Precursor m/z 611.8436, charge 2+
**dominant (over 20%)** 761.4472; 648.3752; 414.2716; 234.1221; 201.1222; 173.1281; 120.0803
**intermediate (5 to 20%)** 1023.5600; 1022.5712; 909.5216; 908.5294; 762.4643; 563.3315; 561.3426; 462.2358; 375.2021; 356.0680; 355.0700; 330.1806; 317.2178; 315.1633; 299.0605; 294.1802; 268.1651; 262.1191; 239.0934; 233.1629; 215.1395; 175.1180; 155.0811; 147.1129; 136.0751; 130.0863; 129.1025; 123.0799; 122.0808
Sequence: SLNFLSFPGLK (very high)
Mods: none; Molecular formula: C59H91N13O15; Error: -2.5 ppm; Intensity explained: 80%; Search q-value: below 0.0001; From protein: N-acetylneuraminate lyase (Npl, Q66H59); Neutral mass: 1221.673 Da
Fragment assignments: {"y1": 147.11, "y3": 317.22, "y4": 414.27, "y5": 561.34, "y6": 648.38, "y7": 761.45, "y8": 908.53, "y9": 1022.57, "b2": 201.12, "b3": 315.16, "b4": 462.24, "y1-H2O": 129.10, "y1-NH3": 130.09, "a2": 173.13, "int PG": 155.08, "int NF-CO": 234.12, "int NF": 262.12, "int PGL": 268.17, "int LNF": 375.20, "immonium F": 120.08}

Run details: organism=Rattus norvegicus. Digestion protease: trypsin. Mass spectrometer used: Q Exactive.